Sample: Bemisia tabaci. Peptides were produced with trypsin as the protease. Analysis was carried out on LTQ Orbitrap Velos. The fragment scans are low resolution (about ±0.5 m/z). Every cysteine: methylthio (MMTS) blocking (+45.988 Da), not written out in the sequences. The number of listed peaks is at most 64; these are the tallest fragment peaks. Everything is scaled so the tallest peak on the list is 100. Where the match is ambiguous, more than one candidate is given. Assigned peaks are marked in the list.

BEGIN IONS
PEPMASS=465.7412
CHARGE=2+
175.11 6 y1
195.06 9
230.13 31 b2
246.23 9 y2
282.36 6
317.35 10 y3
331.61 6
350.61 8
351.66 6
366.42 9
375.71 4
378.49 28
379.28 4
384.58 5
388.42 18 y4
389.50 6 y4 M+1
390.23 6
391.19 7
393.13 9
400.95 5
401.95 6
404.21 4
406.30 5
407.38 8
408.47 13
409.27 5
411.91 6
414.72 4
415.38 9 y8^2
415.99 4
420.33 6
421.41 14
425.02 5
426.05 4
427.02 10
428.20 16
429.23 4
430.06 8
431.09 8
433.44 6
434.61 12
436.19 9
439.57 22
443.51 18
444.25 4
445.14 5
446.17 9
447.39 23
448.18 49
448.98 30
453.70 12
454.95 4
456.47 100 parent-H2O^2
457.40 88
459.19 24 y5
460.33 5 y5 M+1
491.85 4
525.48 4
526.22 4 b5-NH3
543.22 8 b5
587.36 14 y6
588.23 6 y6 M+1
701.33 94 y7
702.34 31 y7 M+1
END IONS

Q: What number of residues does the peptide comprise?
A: Number of residues: 9.

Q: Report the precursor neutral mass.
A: From (m/z − 1.00728) × 2 we get 929.468 Da.

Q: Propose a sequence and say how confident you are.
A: TQNQAAAAR, secure

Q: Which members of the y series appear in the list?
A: y1, y2, y3, y4, y5, y6, y7 and y8.